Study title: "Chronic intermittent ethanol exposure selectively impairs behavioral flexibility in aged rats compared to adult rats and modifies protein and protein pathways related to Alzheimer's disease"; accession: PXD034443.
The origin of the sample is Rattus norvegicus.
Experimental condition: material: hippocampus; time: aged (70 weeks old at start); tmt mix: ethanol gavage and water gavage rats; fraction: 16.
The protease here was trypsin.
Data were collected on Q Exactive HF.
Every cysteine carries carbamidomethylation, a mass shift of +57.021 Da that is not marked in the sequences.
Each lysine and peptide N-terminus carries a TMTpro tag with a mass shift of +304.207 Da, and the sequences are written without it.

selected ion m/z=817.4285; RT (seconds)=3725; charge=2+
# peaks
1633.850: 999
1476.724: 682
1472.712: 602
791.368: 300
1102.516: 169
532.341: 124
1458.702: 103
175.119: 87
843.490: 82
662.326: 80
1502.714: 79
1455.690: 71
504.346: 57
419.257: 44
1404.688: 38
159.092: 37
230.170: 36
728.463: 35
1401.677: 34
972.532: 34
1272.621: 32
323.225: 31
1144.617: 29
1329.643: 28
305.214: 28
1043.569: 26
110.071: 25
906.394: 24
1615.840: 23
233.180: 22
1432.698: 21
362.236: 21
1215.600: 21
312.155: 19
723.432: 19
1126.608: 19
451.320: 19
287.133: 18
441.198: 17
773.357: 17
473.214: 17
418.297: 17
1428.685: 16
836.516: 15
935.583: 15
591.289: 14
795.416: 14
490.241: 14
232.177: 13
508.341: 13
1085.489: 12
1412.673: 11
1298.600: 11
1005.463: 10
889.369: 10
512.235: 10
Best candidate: GGLPVDEATWER
Certainty: 99%
Alternative assignments: none
Modifications: only the fixed ones
Chemical formula: C66[13C]7H113N17[15N]2O23
Matched intensity: 55%
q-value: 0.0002
From protein: Similar to RIKEN cDNA G630009D10 gene (Predicted) (Vash1, A6JE62)
Location: 80-91
Protein's organism: Rattus norvegicus
Measured neutral mass: 1632.842 Da
Order not fixed by the main ion series: W10-E11
Fragment ions:
  175.12 y1
  490.24 y3
  591.29 y4
  662.33 y5
  791.37 y6
  906.39 y7
  1005.46 y8
  1102.52 y9
  1215.60 y10
  1272.62 y11
  362.24 b1
  419.26 b2
  532.34 b3
  728.46 b5
  843.49 b6
  972.53 b7
  1043.57 b8
  1144.62 b9
  287.13 y2-NH3
  473.21 y3-NH3
  773.36 y6-H2O
  889.37 y7-NH3
  1085.49 y9-NH3
  1126.61 b9-H2O
  504.35 a3
  1633.85 prec
  312.16 int PVD
  441.20 int PVDE
  512.24 int PVDEA
  159.09 Imm-W
  305.21 tag ion